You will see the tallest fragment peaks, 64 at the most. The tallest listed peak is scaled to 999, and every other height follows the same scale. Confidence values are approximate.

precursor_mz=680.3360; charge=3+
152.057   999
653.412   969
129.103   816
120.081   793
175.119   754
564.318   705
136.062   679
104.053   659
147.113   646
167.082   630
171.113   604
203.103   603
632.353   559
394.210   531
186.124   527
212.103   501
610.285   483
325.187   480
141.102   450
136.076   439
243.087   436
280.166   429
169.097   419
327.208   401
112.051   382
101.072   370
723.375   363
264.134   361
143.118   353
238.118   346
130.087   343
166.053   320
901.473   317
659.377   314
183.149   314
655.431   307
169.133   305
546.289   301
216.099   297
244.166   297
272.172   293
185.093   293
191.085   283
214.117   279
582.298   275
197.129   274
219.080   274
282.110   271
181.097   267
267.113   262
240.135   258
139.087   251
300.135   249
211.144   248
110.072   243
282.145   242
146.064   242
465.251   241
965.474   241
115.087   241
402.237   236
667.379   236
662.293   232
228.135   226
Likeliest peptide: VAS[+79.9663]PLNPTTLNQLNM[+15.9949]TTK (90%)
Molecular formula: C83H144N23O32PS | Calculated mass: 2037.9806 Da | Mass error: +2.7 ppm | Backbone bonds with an ion: 6 of 17 | Observed mass: 2037.986 Da | Stretches of unproven order: V1-A2, S3-N6, P7-L10, N11-Q12, N14-T17
Ions assigned:
immonium Q 101.07
immonium M 104.05
y1-H2O+ 129.10
y1-NH3+ 130.09
a2+ 143.12
y1+ 147.11
b2+ 171.11
b3-H3PO4+ 240.14
y5-CH4SO+ 546.29
b6-H3PO4+ 564.32
y5+ 610.29
y6-CH4SO+ 659.38
b6+ 662.29
y6+ 723.38
y8-CH4SO+ 901.47
y8+ 965.47

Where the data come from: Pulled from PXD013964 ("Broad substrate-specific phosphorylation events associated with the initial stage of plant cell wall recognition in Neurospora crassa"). The sample originates from Neurospora crassa. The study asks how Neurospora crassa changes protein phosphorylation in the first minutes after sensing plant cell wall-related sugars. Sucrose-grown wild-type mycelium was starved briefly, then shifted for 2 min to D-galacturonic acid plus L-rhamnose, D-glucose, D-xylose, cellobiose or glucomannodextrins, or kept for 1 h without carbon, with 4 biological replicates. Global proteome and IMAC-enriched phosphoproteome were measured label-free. The sample: strain: FGSC 2489; genotype: wild type; medium: Vogel's salts, pre-grown on 2% sucrose; treatment: D-galacturonic acid + L-rhamnose; dose: 1 mM each; time: 2 minute; extract: IMAC phosphopeptide enrichment. For digestion, trypsin was used. The data come from Q Exactive.